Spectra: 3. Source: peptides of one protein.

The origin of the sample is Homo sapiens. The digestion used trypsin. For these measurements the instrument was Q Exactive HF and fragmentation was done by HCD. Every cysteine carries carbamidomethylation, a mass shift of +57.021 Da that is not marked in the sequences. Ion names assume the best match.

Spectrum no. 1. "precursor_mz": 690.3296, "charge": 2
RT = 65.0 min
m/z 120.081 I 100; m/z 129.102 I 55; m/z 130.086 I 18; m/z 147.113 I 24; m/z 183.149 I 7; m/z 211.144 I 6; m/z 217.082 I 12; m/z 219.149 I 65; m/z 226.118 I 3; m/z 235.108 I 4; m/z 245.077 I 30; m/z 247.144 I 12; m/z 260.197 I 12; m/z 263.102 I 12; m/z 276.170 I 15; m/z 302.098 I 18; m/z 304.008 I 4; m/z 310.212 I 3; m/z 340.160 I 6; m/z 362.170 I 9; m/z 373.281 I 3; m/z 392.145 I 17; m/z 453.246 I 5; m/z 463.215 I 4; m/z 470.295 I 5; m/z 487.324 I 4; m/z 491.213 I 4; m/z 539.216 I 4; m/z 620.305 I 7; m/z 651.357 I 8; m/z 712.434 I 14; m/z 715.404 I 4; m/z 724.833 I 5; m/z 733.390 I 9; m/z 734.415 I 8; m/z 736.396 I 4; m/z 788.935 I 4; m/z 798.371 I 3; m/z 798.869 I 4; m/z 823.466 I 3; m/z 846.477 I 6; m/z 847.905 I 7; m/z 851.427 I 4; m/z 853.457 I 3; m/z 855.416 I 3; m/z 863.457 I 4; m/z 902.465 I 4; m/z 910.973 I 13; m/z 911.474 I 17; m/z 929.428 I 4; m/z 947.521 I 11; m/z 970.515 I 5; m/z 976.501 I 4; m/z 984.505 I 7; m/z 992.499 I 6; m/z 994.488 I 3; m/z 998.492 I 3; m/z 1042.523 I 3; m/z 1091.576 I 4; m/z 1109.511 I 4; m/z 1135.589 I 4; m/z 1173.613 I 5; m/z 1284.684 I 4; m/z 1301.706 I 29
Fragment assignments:
147.113 y(1)
260.197 y(2)
620.305 y(5)
733.390 y(6)
846.477 y(7)
947.521 y(8)
1135.589 y(10)
245.077 b(2)
302.098 b(3)
129.102 y(1)-H2O
130.086 y(1)-NH3
217.082 a(2)
Plausible peptides: {"DEGMTLLCEALK": "99%"}

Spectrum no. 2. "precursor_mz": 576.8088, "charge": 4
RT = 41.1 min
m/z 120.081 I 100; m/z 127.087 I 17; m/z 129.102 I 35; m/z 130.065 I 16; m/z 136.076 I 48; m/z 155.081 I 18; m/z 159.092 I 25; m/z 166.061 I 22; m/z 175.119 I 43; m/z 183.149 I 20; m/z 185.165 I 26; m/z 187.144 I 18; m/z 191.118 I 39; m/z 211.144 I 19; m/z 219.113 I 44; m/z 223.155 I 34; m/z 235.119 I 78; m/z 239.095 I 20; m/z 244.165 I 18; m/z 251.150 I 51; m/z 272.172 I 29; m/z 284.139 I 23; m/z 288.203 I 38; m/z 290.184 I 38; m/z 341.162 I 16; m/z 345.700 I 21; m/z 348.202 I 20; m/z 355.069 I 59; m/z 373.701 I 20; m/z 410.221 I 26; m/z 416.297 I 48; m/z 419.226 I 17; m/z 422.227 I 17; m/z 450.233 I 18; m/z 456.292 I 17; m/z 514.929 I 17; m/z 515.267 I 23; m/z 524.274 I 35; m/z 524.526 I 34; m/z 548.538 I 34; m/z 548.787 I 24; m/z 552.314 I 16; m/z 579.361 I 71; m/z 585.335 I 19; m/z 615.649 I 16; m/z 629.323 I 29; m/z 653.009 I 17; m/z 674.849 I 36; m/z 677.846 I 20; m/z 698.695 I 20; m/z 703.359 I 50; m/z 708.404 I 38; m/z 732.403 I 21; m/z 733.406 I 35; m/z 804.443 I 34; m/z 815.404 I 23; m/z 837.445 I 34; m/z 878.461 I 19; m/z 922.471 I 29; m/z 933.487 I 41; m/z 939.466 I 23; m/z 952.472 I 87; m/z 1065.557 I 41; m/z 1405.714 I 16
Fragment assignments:
175.119 y(1)
288.203 y(2)
416.297 y(3)
579.361 y(4)
290.184 y(4)²⁺
708.404 y(5)
837.445 y(6)
419.226 y(6)²⁺
952.472 y(7)
1065.557 y(8)
674.849 y(10)²⁺
450.233 y(10)³⁺
1405.714 y(11)
703.359 y(11)²⁺
514.929 y(12)³⁺
815.404 y(13)²⁺
922.471 y(15)²⁺
653.009 y(16)³⁺
698.695 y(17)³⁺
548.538 y(18)⁴⁺
211.144 b(2)
348.202 b(3)
345.700 y(5)-H2O²⁺
410.221 y(6)-H2O²⁺
524.274 y(8)-H2O²⁺
183.149 a(2)
127.087 internal-GP-CO
155.081 internal-GP
223.155 internal-HL-CO
235.119 internal-PH
251.150 internal-HL
284.139 internal-PW
341.162 internal-GPW
136.076 imm. Y
159.092 imm. W
515.267 y(12)³⁺ M+1
548.787 y(18)⁴⁺ M+1
Plausible peptides: {"IPHLTISHGPWIDEEYKIR": "99%"}

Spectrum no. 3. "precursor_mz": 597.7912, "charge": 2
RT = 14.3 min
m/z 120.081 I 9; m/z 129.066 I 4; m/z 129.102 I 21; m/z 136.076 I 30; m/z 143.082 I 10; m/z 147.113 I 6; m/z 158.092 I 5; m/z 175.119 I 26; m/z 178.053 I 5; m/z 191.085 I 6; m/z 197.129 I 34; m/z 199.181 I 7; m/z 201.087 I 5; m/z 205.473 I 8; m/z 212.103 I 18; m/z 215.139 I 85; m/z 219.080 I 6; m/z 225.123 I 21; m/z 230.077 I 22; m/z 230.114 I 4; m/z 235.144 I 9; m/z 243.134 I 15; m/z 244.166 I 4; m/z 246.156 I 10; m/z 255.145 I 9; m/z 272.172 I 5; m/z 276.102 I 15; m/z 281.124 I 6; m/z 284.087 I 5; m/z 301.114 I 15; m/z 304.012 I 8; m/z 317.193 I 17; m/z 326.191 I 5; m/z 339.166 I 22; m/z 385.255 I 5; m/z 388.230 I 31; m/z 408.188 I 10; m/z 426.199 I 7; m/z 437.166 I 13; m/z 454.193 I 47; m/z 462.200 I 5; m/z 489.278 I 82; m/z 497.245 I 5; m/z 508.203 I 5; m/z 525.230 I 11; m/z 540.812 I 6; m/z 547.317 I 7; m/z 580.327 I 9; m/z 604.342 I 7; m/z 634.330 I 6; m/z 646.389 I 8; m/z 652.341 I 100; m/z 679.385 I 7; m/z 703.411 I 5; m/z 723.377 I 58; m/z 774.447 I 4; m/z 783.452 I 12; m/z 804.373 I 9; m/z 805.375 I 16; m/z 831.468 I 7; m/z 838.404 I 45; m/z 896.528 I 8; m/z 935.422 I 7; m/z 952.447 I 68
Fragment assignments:
175.119 y(1)
246.156 y(2)
317.193 y(3)
388.230 y(4)
489.278 y(5)
652.341 y(6)
723.377 y(7)
838.404 y(8)
952.447 y(9)
243.134 b(2)
158.092 y(1)-NH3
634.330 y(6)-H2O
935.422 y(9)-NH3
225.123 b(2)-H2O
339.166 b(3)-H2O
454.193 b(4)-H2O
525.230 b(5)-H2O
215.139 a(2)
143.082 internal-AA
230.077 internal-ND
301.114 internal-NDA
136.076 imm. Y
Plausible peptides: {"ELNDAYTAAAR": "99%"}

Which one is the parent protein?
NACHT, LRR and PYD domains-containing protein 9 (NLRP9, Q7RTR0).

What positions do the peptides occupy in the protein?
ELNDAYTAAAR (134-144), DEGMTLLCEALK (756-767), IPHLTISHGPWIDEEYKIR (969-987).

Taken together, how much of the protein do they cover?
Coverage = 42/991 residues = 4%.